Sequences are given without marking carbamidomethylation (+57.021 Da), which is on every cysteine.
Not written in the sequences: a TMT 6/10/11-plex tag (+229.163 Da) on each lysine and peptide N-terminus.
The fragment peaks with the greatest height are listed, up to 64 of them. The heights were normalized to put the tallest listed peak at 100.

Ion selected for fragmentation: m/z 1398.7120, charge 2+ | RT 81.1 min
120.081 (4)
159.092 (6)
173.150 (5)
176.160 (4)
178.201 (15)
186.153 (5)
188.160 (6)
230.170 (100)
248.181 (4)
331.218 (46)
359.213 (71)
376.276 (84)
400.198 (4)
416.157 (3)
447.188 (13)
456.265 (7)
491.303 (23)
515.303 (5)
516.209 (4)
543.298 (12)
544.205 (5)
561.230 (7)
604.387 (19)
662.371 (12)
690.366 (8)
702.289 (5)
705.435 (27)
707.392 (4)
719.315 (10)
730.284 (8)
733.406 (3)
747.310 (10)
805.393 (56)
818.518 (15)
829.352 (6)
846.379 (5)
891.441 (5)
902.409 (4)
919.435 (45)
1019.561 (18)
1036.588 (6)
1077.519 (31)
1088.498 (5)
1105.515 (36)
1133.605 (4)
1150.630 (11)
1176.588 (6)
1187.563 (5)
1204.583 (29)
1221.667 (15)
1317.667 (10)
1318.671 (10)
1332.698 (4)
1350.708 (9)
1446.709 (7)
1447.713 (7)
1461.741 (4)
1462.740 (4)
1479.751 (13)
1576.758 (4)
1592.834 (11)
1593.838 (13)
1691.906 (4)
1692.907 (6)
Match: EPSFDNWVIEEANW(+31.99)LTLDK
P(correct): 90%
Elemental formula: C122[13C]8H192N26[15N]2O40 | Calculated mass: 2795.4060 Da | Explained intensity: 90% | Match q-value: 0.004 | Protein match: Glycine N-methyltransferase (Gnmt, Q9QXF8) | Residues: 105-123 | Residues whose order the peaks leave open: none
Identified fragments:
120.081 (4) [immonium F]
159.092 (6) [immonium W]
173.150 (5) [unassigned]
176.160 (4) [unassigned]
178.201 (15) [unassigned]
186.153 (5) [unassigned]
188.160 (6) [unassigned]
230.170 (100) [intact tag]
248.181 (4) [unassigned]
331.218 (46) [a1]
359.213 (71) [b1]
376.276 (84) [y1]
400.198 (4) [internal NWV]
416.157 (3) [internal DNW]
447.188 (13) [internal PSFD]
456.265 (7) [b2]
491.303 (23) [y2]
515.303 (5) [a3]
516.209 (4) [unassigned]
543.298 (12) [b3]
544.205 (5) [unassigned]
561.230 (7) [internal PSFDN]
604.387 (19) [y3]
662.371 (12) [a4]
690.366 (8) [b4]
702.289 (5) [unassigned]
705.435 (27) [y4]
707.392 (4) [unassigned]
719.315 (10) [unassigned]
730.284 (8) [unassigned]
733.406 (3) [unassigned]
747.310 (10) [internal PSFDNW]
805.393 (56) [b5]
818.518 (15) [y5]
829.352 (6) [unassigned]
846.379 (5) [unassigned]
891.441 (5) [a6]
902.409 (4) [b6-NH3]
919.435 (45) [b6]
1019.561 (18) [y6-NH3]
1036.588 (6) [y6]
1077.519 (31) [a7]
1088.498 (5) [b7-NH3]
1105.515 (36) [b7]
1133.605 (4) [y7-NH3]
1150.630 (11) [y7]
1176.588 (6) [a8]
1187.563 (5) [b8-NH3]
1204.583 (29) [b8]
1221.667 (15) [y8]
1317.667 (10) [b9]
1318.671 (10) [b9 M+1]
1332.698 (4) [y9-H2O]
1350.708 (9) [y9]
1446.709 (7) [b10]
1447.713 (7) [b10 M+1]
1461.741 (4) [y10-H2O]
1462.740 (4) [y10-H2O M+1]
1479.751 (13) [y10]
1576.758 (4) [unassigned]
1592.834 (11) [y11]
1593.838 (13) [y11 M+1]
1691.906 (4) [y12]
1692.907 (6) [y12 M+1]

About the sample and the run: This sample is of Mus musculus origin. The proteins were cleaved with trypsin. Acquisition details: instrument Orbitrap Fusion Lumos, fragmentation HCD.